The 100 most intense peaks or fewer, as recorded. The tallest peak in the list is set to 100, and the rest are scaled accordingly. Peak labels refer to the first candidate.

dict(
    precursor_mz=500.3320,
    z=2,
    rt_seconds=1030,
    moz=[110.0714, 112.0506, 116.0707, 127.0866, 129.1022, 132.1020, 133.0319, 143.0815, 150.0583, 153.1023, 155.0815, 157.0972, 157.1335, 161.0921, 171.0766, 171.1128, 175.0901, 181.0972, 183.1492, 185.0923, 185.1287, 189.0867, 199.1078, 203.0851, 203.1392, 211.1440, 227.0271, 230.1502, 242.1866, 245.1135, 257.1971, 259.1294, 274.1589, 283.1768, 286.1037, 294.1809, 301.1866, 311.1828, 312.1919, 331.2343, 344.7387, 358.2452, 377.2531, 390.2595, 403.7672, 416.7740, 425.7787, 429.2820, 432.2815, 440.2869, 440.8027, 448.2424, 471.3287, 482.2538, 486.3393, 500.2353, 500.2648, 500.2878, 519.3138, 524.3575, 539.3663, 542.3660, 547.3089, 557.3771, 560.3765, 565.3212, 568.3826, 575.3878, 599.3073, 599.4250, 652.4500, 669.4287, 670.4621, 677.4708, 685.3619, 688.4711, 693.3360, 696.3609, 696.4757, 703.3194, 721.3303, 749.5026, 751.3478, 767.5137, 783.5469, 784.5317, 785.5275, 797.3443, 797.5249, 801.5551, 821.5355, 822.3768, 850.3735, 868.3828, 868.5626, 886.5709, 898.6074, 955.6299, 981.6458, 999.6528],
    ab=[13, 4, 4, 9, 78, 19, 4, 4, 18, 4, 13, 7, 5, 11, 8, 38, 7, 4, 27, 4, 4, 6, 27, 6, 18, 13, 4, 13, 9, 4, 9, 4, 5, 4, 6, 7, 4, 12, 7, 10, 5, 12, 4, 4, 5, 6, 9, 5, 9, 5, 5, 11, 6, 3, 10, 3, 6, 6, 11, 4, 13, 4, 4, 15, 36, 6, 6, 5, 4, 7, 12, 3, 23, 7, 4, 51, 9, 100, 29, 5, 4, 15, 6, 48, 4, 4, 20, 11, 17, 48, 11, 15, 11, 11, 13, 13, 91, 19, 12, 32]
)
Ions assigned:
- y1+, 132.1020
- y2+, 203.1392
- y3+, 331.2343
- y4+, 432.2815
- y5+, 560.3765
- y6+, 688.4711
- y6++, 344.7387
- y7+, 801.5551
- y8+, 898.6074
- b2+, 199.1078
- b3+, 312.1919
- b4+, 440.2869
- b5+, 568.3826
- b6+, 669.4287
- b7+, 797.5249
- b8+, 868.5626
- y2-H2O+, 185.1287
- y5-H2O+, 542.3660
- y6-H2O+, 670.4621
- y7-H2O+, 783.5469
- y7-NH3+, 784.5317
- y8-H2O++, 440.8027
- b2-H2O+, 181.0972
- b3-H2O+, 294.1809
- b7-H2O++, 390.2595
- b8-H2O++, 425.7787
- a2+, 171.1128
- p+, 999.6528
- int. TKA-H2O, 283.1768
- int. TKA, 301.1866
- int. KKT, 358.2452
- int. KTKA, 429.2820
- int. LKKT, 471.3287
- int. KKTK, 486.3393
- int. PLKKTK, 696.4757
Best hit: TPLKKTKAL (99%)
Modified residues: none | Monoisotopic mass: 998.6488 Da | Explained intensity: 43% | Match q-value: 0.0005 | Protein: N-acetylglucosamine-6-sulfatase (GNS, P15586) | Position in protein: 65-73 | Taxon: Homo sapiens

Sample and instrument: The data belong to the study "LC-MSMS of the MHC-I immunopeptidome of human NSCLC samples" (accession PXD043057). Sample source (organism): Homo sapiens. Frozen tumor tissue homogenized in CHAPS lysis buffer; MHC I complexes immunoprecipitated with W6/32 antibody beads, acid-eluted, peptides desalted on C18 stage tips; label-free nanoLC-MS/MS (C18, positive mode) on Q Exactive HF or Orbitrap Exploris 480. Sample conditions: material: lung tumor tissue; clinical group: non-small cell lung carcinoma; extract: MHC class I immunoprecipitation (W6/32), eluted peptides. There was no protease digestion in this experiment.